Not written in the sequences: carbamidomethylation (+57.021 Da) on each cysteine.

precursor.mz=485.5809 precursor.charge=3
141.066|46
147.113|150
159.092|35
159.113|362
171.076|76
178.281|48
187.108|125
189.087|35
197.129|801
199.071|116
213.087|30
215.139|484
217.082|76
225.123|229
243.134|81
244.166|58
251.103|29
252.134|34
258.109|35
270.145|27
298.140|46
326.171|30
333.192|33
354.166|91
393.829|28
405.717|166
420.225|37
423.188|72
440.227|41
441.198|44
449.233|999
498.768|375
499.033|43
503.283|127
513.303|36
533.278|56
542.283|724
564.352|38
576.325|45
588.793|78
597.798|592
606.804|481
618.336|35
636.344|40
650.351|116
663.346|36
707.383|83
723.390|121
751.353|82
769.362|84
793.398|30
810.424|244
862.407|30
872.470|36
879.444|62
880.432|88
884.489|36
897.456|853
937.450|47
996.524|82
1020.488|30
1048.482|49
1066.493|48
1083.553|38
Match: ELESVSSFRSWK
Confidence in the match: very high
Next best: -
PTMs: none | Elemental formula: C65H99N17O21 | Calculated monoisotopic mass: 1453.7201 Da | Precursor error: +0.5 ppm | Matched intensity: 74% | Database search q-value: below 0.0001 | Protein: Phosphatidylinositol-3,5-bisphosphate 3-phosphatase MTMR3 (MTMR3, Q13615) | Residues the ladder does not order: none
Assigned peaks:
y1	147.113
y2	333.192
y3	420.225
y4	576.325
y5	723.390
y6	810.424
y6(2+)	405.717
y7	897.456
y7(2+)	449.233
y8	996.524
y8(2+)	498.768
y9	1083.553
y9(2+)	542.283
y10(2+)	606.804
y11(2+)	663.346
b2	243.134
y6-NH3	793.398
y7-H2O	879.444
y7-NH3	880.432
y7-H2O(2+)	440.227
y9-H2O(2+)	533.278
y10-H2O(2+)	597.798
b2-H2O	225.123
b3-H2O	354.166
b4-H2O	441.198
a2	215.139
int SV-CO	159.113
int SV	187.108
int ES-CO	189.087
int ES-H2O	199.071
int ES	217.082
imm W	159.092

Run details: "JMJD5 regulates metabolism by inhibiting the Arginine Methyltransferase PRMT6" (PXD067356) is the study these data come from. Organisms in this study: Homo sapiens and Mus musculus. Conditions of this sample: genotype: JMJD5 catalytically dead mutant. Protease for the digest: trypsin. Fragmentation was carried out by HCD, with Orbitrap Fusion Lumos as the instrument.